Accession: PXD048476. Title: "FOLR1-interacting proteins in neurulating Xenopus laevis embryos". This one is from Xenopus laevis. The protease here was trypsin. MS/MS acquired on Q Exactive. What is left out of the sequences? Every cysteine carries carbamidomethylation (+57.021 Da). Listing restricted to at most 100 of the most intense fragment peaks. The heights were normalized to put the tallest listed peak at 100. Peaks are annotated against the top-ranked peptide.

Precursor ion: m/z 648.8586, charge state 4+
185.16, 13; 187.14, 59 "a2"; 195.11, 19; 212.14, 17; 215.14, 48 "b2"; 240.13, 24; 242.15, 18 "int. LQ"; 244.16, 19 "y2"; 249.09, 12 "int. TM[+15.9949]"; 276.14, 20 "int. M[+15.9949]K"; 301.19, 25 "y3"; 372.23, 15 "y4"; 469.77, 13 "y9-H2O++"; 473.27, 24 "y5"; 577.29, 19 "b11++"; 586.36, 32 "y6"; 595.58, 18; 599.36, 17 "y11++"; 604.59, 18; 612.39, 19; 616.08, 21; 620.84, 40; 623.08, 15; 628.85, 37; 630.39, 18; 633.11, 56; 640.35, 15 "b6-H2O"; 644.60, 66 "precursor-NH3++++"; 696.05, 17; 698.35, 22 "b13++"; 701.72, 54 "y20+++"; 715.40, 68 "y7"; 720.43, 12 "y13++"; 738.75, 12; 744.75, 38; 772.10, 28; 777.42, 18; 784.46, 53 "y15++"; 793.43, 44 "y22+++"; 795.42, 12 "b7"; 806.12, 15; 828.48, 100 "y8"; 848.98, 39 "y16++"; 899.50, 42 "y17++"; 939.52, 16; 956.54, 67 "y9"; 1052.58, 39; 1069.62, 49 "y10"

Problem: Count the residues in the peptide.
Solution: Residue count: 24.

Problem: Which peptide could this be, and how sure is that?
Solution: LTM[+15.9949]KPAHTEGAIEKLQLEITAGPK [confident]

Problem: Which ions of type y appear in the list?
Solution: y2, y3, y4, y5, y6, y7, y8, y9, y10, y11, y13, y15, y16, y17, y20 and y22.

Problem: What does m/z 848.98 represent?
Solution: m/z 848.98 represents y16++, namely the last 16 residues (EGAIEKLQLEITAGPK), charge 2+.

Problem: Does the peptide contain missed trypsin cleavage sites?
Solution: Cleavage did not occur after K14; the total is 1.

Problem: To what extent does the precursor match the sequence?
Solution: Taking 648.8571 as the calculated m/z, the error equals +2.3 ppm.